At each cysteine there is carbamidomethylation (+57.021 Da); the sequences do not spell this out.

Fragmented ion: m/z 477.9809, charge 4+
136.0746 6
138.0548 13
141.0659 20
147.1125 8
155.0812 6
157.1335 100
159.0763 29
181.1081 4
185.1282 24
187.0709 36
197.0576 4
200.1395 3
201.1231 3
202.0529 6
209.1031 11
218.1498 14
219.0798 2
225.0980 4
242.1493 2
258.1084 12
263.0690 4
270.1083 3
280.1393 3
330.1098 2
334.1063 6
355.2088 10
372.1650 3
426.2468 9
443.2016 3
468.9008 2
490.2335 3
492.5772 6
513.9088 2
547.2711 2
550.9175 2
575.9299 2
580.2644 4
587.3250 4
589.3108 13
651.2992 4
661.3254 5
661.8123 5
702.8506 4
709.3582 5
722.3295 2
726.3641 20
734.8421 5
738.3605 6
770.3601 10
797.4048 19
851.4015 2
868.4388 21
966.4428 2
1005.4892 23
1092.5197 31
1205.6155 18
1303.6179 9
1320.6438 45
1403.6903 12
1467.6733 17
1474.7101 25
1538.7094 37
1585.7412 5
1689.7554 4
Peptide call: ALGEAM[Oxidation]DLSHAAHYAHAK (99%)
PTMs: oxidation on M6
Elemental formula: C82H125N25O26S
Calculated monoisotopic mass: 1907.8948 Da
Precursor mass error: -0.2 ppm
Explained intensity: 79%
Backbone bonds with an ion: 16 of 17
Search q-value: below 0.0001
Protein match: L-lactate dehydrogenase (SMACR_01412, A0A8S8ZVU1)
Protein positions: 52-69
Organism: Sordaria macrospora
Neutral mass: 1907.894 Da
Residues whose order the peaks leave open: A1-L2
Ions assigned:
  147.11 y1
  218.15 y2
  355.21 y3
  426.25 y4
  589.31 y5
  726.36 y6
  797.40 y7
  868.44 y8
  1005.49 y9
  1092.52 y10
  1205.62 y11
  1320.64 y12
  1467.67 y13
  1538.71 y14
  185.13 b2
  242.15 b3
  200.14 y2-H2O
  201.12 y2-NH3
  1303.62 y12-NH3
  1474.71 y14-CH4SO
  157.13 a2
  159.08 int GE-CO
  181.11 int HA-CO
  187.07 int GE
  209.10 int HA
  219.08 int AM[Oxidation]
  225.10 int SH
  258.11 int GEA
  263.07 int M[Oxidation]D
  280.14 int HAA
  334.11 int AM[Oxidation]D
  372.17 int AHY
  443.20 int AAHY
  136.07 immonium Y

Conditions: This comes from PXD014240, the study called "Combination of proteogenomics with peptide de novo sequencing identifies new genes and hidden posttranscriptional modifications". The specimen is from Sordaria macrospora. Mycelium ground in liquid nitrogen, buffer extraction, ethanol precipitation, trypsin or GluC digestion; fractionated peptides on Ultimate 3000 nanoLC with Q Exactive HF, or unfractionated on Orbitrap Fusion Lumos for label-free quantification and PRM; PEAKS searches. Recorded for this sample: strain: R19027 (wild type); genotype: wild type; genome: PRJNA391581; material: mycelium; time: 7 days; medium: BMM liquid medium; method: trypsin digestion, pH 8. The enzyme used for digestion was trypsin.